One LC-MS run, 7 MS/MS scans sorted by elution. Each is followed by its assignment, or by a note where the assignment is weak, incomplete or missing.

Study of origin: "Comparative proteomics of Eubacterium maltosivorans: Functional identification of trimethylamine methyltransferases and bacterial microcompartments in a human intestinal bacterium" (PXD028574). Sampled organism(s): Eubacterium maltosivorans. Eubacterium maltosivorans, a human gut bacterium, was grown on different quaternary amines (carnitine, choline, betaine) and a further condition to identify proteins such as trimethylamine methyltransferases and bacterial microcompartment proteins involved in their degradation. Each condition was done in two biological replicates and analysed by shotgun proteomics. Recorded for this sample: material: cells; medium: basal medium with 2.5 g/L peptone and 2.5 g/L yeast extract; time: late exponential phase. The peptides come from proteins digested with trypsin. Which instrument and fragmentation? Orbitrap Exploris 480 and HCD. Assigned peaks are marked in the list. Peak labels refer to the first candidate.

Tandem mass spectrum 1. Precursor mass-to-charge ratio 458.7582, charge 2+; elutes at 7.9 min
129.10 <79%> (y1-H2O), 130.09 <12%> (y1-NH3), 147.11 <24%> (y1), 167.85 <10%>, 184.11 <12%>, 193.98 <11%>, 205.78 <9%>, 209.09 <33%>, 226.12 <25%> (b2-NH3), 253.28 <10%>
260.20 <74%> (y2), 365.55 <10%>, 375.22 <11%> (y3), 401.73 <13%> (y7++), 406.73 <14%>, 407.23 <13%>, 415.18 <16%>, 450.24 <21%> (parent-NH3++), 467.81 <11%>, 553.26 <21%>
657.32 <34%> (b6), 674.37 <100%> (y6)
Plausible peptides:
1) NKGLEDLK [very likely, 90%]
Elemental formula: C39H69N11O14
Monoisotopic mass: 915.5025 Da
Bond coverage: 5 of 7
Protein: dTDP-4-dehydrorhamnose reductase (rfbD, A0A4P9C9X3)

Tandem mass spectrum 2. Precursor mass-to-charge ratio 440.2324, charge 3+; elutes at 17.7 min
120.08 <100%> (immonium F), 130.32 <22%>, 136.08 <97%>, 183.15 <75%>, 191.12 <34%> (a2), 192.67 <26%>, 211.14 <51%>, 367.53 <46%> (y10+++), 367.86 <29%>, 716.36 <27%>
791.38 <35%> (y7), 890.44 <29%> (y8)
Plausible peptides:
1) FAPIVTMTHSSK [toss-up, 60%]

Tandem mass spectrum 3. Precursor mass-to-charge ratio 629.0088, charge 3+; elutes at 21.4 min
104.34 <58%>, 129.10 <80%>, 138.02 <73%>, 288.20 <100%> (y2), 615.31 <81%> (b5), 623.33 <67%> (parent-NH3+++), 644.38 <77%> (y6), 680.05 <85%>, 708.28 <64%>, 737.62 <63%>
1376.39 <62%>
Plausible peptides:
1) RIESEQQLEKVGAELR [toss-up, 60%]

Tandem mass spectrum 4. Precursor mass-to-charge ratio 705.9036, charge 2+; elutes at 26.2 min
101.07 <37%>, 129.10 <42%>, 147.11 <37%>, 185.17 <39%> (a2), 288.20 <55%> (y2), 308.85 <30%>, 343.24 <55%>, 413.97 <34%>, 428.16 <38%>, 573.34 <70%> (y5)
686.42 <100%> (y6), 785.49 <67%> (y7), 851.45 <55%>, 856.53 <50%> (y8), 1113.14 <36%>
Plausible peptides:
1) VLNNNAVLAVDLR [very likely, 90%]
Elemental formula: C61H107N19O19
Monoisotopic mass: 1409.7991 Da
Bond coverage: 5 of 12
Protein: PRD domain-containing protein (CPZ25_020430, A0A4P9CFL4)

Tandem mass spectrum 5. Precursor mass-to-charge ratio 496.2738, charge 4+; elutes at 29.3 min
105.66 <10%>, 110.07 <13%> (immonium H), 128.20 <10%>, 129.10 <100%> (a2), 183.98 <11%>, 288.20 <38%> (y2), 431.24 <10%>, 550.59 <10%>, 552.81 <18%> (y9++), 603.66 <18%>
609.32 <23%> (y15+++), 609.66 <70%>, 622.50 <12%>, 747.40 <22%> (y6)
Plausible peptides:
1) GVDDLHKLPFLTKDDLR [very likely, 85%]
Elemental formula: C89H144N24O27
Monoisotopic mass: 1981.0633 Da
Bond coverage: 4 of 16
Protein: Phenylacetate-coenzyme A ligase (CPZ25_016755, A0A4P9CBC2)

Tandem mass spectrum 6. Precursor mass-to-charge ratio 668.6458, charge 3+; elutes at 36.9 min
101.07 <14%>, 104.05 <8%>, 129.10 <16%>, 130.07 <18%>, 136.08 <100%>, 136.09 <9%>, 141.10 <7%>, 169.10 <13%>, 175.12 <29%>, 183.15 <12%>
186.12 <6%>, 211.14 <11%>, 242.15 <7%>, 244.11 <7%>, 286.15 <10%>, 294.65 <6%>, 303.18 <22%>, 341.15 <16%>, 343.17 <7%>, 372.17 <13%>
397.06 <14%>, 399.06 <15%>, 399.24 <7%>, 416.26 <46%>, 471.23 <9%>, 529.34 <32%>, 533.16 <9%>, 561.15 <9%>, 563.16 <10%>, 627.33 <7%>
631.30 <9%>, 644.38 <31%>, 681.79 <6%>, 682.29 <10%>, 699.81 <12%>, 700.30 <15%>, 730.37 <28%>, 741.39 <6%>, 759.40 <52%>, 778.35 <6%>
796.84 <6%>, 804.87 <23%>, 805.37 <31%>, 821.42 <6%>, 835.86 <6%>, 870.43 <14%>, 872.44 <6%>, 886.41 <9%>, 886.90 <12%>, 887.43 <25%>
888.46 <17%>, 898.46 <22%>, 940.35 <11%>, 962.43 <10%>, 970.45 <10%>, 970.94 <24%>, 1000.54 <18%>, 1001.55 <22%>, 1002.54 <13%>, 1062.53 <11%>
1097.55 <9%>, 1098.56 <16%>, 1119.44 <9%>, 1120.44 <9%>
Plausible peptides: not identified

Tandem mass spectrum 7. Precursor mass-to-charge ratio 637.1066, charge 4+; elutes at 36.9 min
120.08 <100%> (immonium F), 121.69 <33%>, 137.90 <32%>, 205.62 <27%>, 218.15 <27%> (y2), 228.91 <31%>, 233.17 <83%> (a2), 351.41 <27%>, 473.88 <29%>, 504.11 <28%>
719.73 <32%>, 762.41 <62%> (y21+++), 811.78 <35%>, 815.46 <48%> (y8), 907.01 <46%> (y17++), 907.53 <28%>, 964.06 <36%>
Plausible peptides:
1) IFETEIAGRPFKVEIGEVAQLAK [toss-up, 60%]